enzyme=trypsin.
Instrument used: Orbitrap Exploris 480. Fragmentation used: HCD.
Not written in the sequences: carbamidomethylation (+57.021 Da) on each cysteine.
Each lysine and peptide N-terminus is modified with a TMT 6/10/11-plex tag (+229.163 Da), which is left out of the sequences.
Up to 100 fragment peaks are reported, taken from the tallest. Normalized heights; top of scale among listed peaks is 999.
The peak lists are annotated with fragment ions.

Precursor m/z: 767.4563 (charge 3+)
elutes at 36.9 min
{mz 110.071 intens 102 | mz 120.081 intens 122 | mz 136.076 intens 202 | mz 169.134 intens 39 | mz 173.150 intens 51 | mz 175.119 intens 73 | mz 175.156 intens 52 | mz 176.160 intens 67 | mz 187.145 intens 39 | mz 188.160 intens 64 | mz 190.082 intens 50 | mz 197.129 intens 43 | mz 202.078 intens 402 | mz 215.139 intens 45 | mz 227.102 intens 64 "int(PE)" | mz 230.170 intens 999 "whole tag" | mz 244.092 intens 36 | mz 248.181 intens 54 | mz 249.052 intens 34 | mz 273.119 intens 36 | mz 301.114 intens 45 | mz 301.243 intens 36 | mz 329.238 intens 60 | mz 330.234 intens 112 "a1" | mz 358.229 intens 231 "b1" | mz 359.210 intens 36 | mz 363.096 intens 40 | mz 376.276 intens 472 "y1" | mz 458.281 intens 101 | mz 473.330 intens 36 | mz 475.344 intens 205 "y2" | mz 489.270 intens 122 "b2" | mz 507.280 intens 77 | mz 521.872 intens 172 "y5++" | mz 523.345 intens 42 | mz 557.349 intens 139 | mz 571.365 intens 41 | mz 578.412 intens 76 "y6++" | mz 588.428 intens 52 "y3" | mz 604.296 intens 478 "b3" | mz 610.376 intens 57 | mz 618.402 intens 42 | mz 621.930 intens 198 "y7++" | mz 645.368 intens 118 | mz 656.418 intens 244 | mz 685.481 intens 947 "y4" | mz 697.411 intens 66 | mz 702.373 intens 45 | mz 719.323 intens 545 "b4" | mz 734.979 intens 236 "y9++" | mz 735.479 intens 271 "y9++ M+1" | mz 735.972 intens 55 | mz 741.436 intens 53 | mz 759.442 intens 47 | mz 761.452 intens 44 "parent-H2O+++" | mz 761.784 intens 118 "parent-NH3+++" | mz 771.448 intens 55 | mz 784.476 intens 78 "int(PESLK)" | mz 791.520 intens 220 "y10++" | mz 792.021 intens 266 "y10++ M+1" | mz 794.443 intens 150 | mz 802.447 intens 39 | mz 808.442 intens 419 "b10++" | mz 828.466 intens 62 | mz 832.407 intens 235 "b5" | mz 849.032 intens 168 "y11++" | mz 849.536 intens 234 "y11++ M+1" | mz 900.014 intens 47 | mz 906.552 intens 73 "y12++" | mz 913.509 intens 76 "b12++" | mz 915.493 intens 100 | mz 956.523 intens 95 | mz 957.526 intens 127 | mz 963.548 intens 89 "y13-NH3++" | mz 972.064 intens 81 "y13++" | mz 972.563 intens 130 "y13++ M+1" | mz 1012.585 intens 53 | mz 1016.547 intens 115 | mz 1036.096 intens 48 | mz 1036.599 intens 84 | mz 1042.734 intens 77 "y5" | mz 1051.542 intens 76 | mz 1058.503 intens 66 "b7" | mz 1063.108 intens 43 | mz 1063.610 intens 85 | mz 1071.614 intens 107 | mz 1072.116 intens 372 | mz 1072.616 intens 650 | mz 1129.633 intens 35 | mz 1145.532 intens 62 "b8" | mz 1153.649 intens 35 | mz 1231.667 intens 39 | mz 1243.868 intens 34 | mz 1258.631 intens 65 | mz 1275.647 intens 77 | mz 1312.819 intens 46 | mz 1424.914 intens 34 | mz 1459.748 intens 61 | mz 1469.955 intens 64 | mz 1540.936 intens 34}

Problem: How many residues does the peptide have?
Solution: 14 residues in total.

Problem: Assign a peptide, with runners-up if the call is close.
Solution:
* QMN[Deamidated]DLPESLKPIVK [0.99]